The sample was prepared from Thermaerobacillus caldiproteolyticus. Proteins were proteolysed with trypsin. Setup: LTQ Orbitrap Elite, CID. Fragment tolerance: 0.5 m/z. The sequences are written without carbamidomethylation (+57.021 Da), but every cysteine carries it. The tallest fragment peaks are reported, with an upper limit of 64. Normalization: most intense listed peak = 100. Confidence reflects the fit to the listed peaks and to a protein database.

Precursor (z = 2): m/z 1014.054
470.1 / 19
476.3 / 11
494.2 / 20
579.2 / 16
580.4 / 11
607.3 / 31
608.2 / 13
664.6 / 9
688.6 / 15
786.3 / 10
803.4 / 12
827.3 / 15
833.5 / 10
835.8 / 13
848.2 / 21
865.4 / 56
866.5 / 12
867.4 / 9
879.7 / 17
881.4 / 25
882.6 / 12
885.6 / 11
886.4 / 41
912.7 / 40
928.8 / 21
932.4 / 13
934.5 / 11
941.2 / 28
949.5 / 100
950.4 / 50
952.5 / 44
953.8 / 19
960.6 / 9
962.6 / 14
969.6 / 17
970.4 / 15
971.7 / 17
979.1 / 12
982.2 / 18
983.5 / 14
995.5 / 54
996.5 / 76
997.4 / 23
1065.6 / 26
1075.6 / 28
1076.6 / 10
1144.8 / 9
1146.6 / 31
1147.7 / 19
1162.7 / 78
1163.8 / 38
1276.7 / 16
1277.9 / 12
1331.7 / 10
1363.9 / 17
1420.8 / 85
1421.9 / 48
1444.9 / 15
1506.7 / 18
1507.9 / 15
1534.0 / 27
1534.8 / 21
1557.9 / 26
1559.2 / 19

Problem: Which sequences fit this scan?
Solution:
#1 AVVSHIGSNPIAGQLLHEGK, probability 0.99

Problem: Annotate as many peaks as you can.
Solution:
| m/z | ion |
|---|---|
| 470.1 | y(4) |
| 881.4 | y(8) |
| 952.5 | y(9) |
| 1065.6 | y(10) |
| 1162.7 | y(11) |
| 1276.7 | y(12) |
| 1420.8 | y(14) |
| 1534.0 | y(15) |
| 879.7 | y(17)++ |
| 494.2 | b(5) |
| 607.3 | b(6) |
| 865.4 | b(9) |
| 962.6 | b(10) |
| 1075.6 | b(11) |
| 1146.6 | b(12) |
| 1331.7 | b(14) |
| 1444.9 | b(15) |
| 1557.9 | b(16) |
| 912.7 | b(18)++ |
| 476.3 | b(5)-H2O |
| 934.5 | y(9)-H2O or a(10) |
| 608.2 | b(6) iso1 |
| 866.5 | b(9) iso1 |
| 882.6 | y(8) iso1 |
| 1076.6 | b(11) iso1 |
| 1147.7 | b(12) iso1 |
| 1163.8 | y(11) iso1 |
| 1277.9 | y(12) iso1 |
| 1421.9 | y(14) iso1 |
| 1534.8 | y(15) iso1 |

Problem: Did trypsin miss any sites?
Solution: There are none.